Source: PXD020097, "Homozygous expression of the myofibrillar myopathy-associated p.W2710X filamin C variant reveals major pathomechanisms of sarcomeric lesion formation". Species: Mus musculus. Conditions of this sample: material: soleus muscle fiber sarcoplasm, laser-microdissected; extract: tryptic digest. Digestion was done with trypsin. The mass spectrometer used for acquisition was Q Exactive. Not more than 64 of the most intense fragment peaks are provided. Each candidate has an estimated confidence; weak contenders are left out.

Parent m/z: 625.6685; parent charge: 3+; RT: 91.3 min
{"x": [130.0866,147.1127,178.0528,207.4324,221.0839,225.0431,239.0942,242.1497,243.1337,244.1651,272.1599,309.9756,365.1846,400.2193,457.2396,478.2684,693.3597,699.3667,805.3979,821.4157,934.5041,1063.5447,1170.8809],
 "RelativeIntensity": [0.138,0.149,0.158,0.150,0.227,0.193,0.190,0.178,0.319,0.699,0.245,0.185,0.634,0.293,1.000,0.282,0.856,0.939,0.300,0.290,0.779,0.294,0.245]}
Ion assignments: 147.1127 [y1 +K]; 365.1846 [y3 +SM]; 478.2684 [y4 +L]; 693.3597 [y6 +SQ]; 821.4157 [y7 +Q]; 934.5041 [y8 +L]; 1063.5447 [y9 +E]; 272.1599 [b2 +(+57.02)-TL]; 400.2193 [b3 +Q]; 457.2396 [b4 +G]; 699.3667 [b6 +LE]; 130.0866 [y1-NH3]; 244.1651 [a2]; 242.1497 [int(LQ)]; 243.1337 [int(LE)]
Candidate peptides:
* (+57.02)-TLQGLEIELQSQLSMK: 45%
* (+57.02)-TIQGLEIELQSQLSMK: 25%
These differ only by I and L, which have the same mass.
Measured neutral mass: 1873.984 Da